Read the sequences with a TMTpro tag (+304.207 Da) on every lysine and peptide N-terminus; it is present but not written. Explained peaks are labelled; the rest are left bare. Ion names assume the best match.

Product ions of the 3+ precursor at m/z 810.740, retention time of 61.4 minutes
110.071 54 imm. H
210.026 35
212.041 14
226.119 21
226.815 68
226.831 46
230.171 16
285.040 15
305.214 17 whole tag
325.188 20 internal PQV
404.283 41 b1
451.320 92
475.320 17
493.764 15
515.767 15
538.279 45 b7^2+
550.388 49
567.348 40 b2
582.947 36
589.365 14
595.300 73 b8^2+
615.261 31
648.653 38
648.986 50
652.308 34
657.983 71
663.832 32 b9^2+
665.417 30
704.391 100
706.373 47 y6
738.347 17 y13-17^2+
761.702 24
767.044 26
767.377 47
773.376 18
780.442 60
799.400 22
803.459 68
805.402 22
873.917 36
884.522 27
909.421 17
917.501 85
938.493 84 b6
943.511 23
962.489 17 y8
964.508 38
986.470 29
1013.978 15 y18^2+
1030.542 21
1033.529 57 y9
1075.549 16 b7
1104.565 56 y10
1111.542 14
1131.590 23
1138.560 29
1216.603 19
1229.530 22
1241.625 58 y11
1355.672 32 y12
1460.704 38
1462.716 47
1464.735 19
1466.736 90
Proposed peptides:
  VYAGNEHNHAAQQPQVLDI, carrying a sodium ion in place of a proton (+21.982 Da) at an undetermined site (confidence 0.90)
Measured neutral mass: 2429.198 Da

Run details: Digestion protease: trypsin. The mass spectrometer used for acquisition was Orbitrap Fusion Lumos.